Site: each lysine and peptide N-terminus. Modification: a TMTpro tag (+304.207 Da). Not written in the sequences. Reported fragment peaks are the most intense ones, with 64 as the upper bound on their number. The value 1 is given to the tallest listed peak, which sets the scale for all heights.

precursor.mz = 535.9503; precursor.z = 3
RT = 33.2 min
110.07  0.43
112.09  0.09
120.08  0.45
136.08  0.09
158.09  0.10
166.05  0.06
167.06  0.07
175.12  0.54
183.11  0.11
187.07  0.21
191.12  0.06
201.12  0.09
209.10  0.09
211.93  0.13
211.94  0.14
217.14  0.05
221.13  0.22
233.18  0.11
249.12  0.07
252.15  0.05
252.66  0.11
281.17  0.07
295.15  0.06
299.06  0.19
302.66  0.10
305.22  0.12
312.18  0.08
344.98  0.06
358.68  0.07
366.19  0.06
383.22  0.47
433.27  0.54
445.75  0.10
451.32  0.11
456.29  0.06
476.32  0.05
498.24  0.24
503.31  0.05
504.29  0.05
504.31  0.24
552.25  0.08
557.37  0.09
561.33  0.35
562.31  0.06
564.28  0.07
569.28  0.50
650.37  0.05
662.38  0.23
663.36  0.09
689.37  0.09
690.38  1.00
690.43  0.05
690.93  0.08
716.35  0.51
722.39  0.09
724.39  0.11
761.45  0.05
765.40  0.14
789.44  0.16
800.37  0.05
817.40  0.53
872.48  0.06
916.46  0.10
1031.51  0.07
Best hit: QAGEVTFADAHR, 0.99
Elemental formula: C63[13C]7H109N19[15N]2O22; Calculated monoisotopic mass: 1604.8232 Da; Error: +3.7 ppm; Intensity explained: 75%; Backbone bonds with an ion: 11 of 11; Protein's organism: Mus musculus; Precursor neutral mass: 1604.829 Da; Residues whose order the peaks leave open: none
Assigned peaks:
| m/z | ion |
|---|---|
| 175.12 | y1 |
| 312.18 | y2 |
| 383.22 | y3 |
| 498.24 | y4 |
| 569.28 | y5 |
| 716.35 | y6 |
| 358.68 | y6^2 |
| 817.40 | y7 |
| 916.46 | y8 |
| 433.27 | b1 |
| 504.31 | b2 |
| 561.33 | b3 |
| 690.38 | b4 |
| 789.44 | b5 |
| 158.09 | y1-17 |
| 295.15 | y2-17 |
| 366.19 | y3-17 |
| 552.25 | y5-17 |
| 800.37 | y7-17 |
| 872.48 | b6-18 |
| 476.32 | a2 |
| 662.38 | a4 |
| 761.45 | a5 |
| 183.11 | internal VT-18 |
| 187.07 | internal GE |
| 201.12 | internal VT |
| 209.10 | internal AH |
| 221.13 | internal TF-28 |
| 249.12 | internal TF |
| 110.07 | imm H |
| 112.09 | imm R-17 |
| 120.08 | imm F |
| 305.22 | intact tag |

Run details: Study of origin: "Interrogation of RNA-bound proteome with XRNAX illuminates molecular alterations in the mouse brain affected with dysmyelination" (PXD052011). The biological source of the sample is Mus musculus. The study used XRNAX RNA-protein interactome capture after UV crosslinking of mouse brain homogenates to profile RNA-bound proteins in dysmyelinated (shiverer) brain compared with wild type, alongside whole brain proteomics. Homogenization by cryo-pulverization or Dounce homogenization was also compared. Samples were TMT-multiplexed, so each run holds several conditions. Conditions of this sample: material: whole brain. For digestion, trypsin was used. MS2 spectra: HCD, acquired on Q Exactive HF-X.